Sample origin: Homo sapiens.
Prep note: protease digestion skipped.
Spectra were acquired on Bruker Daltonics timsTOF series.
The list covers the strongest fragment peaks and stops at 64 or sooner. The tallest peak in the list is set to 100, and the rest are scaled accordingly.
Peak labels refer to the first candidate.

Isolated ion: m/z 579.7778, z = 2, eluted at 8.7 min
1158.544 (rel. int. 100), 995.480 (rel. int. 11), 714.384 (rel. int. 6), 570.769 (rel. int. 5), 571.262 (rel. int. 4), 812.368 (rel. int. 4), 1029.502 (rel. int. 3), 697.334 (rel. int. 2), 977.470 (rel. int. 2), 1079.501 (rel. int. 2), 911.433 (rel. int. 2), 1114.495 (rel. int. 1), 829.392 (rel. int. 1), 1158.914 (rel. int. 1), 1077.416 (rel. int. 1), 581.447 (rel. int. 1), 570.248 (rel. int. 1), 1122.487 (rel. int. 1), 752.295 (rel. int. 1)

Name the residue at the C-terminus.
Y, that is, tyrosine.

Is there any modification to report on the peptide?
No, nothing to report.

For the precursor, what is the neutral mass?
Subtract 1.00728 from the m/z and multiply the result by 2: 1157.541 Da.

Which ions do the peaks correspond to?
714.384 y(5), 829.392 y(6) +D, 1029.502 y(8) +TV, 977.470 b(8), 697.334 y(5)-17, 812.368 y(6)-17, 911.433 y(7)-17, 570.769 parent-18^2+, 571.262 parent-17^2+, 1158.544 parent

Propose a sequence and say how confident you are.
ETVDGYRRY (99%)

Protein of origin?
Exocyst complex component 6 (EXOC6, Q8TAG9), residues 326 to 334.

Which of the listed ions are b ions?
b8.